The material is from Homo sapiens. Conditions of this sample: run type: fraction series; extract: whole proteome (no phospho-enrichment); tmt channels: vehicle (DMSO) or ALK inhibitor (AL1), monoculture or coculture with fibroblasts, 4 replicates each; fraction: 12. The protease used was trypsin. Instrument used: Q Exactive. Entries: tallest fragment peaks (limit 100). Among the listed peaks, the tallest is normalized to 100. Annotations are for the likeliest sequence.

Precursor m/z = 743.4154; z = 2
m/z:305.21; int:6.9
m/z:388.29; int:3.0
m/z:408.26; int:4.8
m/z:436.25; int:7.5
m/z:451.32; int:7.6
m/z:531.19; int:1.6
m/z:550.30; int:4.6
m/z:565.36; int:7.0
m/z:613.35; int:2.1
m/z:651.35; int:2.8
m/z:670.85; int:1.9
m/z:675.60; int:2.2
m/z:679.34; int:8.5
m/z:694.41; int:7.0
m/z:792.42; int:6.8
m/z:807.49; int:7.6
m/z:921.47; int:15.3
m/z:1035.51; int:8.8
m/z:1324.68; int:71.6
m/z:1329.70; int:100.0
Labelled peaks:
- 305.21: tag ion
- 408.26: a1
- 436.25: b1
- 451.32: y1
- 550.30: b2
- 565.36: y2
- 651.35: a3
- 679.34: b3
- 694.41: y3
- 792.42: b4
- 807.49: y4
- 921.47: b5
- 1035.51: b6
Assignment: [+304.2071]-MNELENK[+304.2071]
How sure: 99%
Mods: a TMTpro tag on the N-terminus and a TMTpro tag on K7
Molecular formula: C51[13C]14H110N12[15N]4O20S
Theoretical neutral mass: 1484.8154 Da
Error: +0.6 ppm
Share of listed intensity explained: 34%
Source protein: Osteopetrosis-associated transmembrane protein 1 (OSTM1, Q86WC4)
Protein positions: 241-247
Taxon: Homo sapiens